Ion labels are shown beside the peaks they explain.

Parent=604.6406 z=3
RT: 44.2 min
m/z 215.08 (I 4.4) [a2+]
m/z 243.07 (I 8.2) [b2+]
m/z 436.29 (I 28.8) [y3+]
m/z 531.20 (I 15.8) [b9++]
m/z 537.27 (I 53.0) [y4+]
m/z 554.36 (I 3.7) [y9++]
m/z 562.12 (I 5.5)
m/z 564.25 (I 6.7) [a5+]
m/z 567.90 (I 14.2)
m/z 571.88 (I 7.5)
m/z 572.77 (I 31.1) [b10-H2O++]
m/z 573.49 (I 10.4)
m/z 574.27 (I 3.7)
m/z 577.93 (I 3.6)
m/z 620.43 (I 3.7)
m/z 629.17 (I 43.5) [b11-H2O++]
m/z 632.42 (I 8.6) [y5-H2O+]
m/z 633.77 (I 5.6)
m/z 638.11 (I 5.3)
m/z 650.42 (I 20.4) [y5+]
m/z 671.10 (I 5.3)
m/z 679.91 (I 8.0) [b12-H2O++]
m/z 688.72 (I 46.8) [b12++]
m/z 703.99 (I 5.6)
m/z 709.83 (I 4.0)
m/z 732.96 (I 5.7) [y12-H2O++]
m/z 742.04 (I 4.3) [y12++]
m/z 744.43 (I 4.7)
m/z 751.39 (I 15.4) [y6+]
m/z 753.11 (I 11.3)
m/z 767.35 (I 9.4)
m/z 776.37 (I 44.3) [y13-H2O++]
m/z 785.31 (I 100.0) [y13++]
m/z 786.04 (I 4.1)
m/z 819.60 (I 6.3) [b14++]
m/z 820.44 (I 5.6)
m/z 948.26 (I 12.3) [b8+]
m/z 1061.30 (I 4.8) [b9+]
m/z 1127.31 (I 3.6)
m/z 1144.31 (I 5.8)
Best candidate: [+57.0215]-NASDM[+15.9949]IDKLTLTFNR
Confidence: medium

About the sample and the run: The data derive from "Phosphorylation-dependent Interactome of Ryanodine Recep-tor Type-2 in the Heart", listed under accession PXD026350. Species sampled: Mus musculus. Conditions of this sample: material: heart ventricle lysate. The proteins were cleaved with trypsin. Setup: LTQ Orbitrap Discovery, CID. The fragment scans are low resolution (about ±0.5 m/z).